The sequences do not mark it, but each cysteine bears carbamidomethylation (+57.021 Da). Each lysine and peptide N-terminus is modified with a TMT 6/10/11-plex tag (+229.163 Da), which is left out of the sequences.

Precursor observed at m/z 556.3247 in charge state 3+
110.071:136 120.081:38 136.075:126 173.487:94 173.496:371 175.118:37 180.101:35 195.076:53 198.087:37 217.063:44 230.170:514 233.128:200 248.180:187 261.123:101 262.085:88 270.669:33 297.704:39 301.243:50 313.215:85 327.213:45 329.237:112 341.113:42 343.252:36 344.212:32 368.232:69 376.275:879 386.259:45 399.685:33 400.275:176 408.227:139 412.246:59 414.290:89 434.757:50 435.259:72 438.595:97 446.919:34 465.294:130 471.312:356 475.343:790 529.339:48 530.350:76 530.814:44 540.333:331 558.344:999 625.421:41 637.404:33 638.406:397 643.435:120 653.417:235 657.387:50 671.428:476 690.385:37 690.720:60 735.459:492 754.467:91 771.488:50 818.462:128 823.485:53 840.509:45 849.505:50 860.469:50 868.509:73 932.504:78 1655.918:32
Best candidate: VAASIM[+15.9949]NPYVK 99%
Chemical formula: C70[13C]8H129N15[15N]2O20S; Calculated monoisotopic mass: 1665.9530 Da; Intensity explained: 73%; Cleavages seen: 10 of 10; Neutral mass: 1665.952 Da
Labelled peaks:
110.071 136 none
120.081 38 none
136.075 126 imm. Y
173.487 94 none
173.496 371 none
175.118 37 none
180.101 35 none
195.076 53 none
198.087 37 none
217.063 44 none
230.170 514 tag ion
233.128 200 int. PY-CO
248.180 187 none
261.123 101 int. PY
262.085 88 int. M[+15.9949]N
270.669 33 none
297.704 39 none
301.243 50 a(1)
313.215 85 none
327.213 45 none
329.237 112 b(1)
341.113 42 none
343.252 36 none
344.212 32 none
368.232 69 y(4)++
376.275 879 y(1)
386.259 45 none
399.685 33 none
400.275 176 b(2)
408.227 139 none
412.246 59 none
414.290 89 none
434.757 50 none
435.259 72 none
438.595 97 none
446.919 34 none
465.294 130 none
471.312 356 b(3)
475.343 790 y(2)
529.339 48 none
530.350 76 a(4)
530.814 44 none
540.333 331 b(4)-H2O
558.344 999 b(4)
625.421 41 none
637.404 33 none
638.406 397 y(3)
643.435 120 a(5)
653.417 235 b(5)-H2O
657.387 50 none
671.428 476 b(5)
690.385 37 none
690.720 60 none
735.459 492 y(4)
754.467 91 b(6)-CH4SO
771.488 50 none
818.462 128 b(6)
823.485 53 none
840.509 45 none
849.505 50 y(5)
860.469 50 none
868.509 73 b(7)-CH4SO
932.504 78 b(7)
1655.918 32 none

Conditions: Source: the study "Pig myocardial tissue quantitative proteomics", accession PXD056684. Sample from Sus scrofa domesticus. Recorded for this sample: strain: Large White; material: myocardial tissue. Protease used: trypsin. Peptides were fragmented with HCD and the spectra were recorded on Orbitrap Fusion.